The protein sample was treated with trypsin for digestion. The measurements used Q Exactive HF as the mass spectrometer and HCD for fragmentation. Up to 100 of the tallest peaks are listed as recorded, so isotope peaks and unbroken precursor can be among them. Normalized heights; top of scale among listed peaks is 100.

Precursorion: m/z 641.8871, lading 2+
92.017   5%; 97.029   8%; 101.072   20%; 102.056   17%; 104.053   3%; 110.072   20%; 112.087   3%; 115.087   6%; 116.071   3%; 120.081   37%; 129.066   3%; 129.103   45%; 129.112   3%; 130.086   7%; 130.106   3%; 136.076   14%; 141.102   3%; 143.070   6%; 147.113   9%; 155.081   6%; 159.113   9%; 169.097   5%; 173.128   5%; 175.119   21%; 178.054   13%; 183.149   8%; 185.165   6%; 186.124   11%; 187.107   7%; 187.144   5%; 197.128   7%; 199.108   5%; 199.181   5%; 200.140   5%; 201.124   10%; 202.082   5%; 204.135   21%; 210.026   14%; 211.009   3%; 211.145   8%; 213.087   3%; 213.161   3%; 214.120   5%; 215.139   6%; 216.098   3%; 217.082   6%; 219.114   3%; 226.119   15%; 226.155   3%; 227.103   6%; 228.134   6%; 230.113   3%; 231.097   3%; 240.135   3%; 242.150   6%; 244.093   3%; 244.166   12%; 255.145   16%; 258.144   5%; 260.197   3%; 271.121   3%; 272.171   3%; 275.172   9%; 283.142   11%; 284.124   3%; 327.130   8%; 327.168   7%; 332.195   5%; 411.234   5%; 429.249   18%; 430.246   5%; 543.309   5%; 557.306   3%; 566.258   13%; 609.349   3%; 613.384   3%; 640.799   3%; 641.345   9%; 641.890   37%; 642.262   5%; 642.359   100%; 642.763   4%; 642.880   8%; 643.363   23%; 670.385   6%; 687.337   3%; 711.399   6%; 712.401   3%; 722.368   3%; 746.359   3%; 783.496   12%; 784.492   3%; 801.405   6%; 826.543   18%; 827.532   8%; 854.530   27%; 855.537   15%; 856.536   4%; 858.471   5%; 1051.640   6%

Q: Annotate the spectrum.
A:
129.103: y1-H2O
641.890: prec++
854.530: b8
204.135: y2
429.249: y5
855.537: b8 isotope
783.496: b7
186.124: y2-H2O
147.113: y1
275.172: y3
187.107: y2-NH3
130.086: y1-NH3
670.385: y8
258.144: y3-NH3
332.195: y4
856.536: b8 2nd isotope
112.087: imm. R-NH3
271.121: b2-NH3
130.106: y1-H2O isotope
557.306: y7
104.053: imm. M
613.384: b5
129.112: imm. R

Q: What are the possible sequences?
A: MRVILLGAPGAGK (99%)

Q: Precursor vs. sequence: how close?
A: The theoretical m/z is 641.8868, which gives an error of +0.4 ppm.